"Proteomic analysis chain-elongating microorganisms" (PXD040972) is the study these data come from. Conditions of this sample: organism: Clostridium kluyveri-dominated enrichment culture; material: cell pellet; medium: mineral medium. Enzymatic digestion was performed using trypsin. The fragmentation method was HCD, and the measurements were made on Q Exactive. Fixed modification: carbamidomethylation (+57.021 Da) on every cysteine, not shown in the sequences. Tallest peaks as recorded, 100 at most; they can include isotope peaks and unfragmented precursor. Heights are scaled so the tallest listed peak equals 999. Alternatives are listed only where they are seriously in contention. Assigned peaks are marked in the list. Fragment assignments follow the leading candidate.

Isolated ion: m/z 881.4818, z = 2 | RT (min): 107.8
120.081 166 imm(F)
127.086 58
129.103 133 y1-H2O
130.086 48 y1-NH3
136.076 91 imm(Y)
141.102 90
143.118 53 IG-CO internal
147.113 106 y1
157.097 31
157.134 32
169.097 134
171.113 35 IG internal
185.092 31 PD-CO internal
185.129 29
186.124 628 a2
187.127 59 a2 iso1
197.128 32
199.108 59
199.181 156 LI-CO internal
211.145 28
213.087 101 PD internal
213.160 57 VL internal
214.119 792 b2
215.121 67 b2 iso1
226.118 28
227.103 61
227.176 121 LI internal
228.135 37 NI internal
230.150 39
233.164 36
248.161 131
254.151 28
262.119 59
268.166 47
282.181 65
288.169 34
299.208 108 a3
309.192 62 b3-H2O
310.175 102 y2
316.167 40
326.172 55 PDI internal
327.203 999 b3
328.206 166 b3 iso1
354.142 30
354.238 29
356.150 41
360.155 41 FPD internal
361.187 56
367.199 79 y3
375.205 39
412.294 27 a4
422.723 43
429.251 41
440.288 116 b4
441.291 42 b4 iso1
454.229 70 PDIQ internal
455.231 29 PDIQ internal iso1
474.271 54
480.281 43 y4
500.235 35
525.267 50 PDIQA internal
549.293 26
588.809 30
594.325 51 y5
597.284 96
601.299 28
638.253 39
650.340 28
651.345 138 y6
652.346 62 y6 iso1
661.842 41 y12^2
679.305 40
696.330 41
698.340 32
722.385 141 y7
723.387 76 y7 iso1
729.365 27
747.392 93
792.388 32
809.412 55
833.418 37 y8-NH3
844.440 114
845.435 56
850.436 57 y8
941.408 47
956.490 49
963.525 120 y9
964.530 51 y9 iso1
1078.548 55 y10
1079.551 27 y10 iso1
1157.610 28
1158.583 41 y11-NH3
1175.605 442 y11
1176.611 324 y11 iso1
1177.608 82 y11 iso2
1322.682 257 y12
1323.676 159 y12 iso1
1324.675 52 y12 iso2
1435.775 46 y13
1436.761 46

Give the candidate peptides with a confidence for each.
NVLIFPDIQAGNIGYK (very high)

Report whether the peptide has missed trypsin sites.
None present.